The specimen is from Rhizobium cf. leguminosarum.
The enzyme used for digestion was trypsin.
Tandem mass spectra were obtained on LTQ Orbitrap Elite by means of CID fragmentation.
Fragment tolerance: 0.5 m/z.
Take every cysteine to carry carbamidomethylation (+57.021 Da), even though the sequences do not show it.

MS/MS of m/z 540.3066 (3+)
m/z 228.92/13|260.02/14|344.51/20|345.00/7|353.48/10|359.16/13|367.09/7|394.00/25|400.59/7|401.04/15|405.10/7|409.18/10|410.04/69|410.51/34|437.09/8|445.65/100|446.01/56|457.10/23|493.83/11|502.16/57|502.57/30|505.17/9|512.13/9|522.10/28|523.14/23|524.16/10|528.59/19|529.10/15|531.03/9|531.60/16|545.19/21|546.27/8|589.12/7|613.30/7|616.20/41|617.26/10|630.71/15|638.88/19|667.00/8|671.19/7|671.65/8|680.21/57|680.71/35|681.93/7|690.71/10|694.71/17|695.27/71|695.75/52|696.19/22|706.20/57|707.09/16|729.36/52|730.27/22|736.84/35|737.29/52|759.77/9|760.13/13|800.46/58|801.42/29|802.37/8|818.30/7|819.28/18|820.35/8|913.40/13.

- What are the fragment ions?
  260.02	y2
344.51	b7-18(2+)
353.48	b7(2+)
359.16	y3
394.00	b4
400.59	y7(2+)
410.04	b8(2+)
445.65	b9(2+)
457.10	y8(2+)
502.16	b10(2+)
545.19	y4
546.27	y4 isotope
613.30	y11(2+)
616.20	y5
617.26	y5 isotope
630.71	b12(2+)
671.19	b13-18(2+)
680.21	b13(2+)
706.20	b7
707.09	b7 isotope
729.36	y6
730.27	y6 isotope
737.29	b14(2+)
800.46	y7
801.42	y7 isotope
819.28	b8
820.35	b8 isotope
913.40	y8

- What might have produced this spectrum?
  * HNAAPSQIALAWVLK, 99%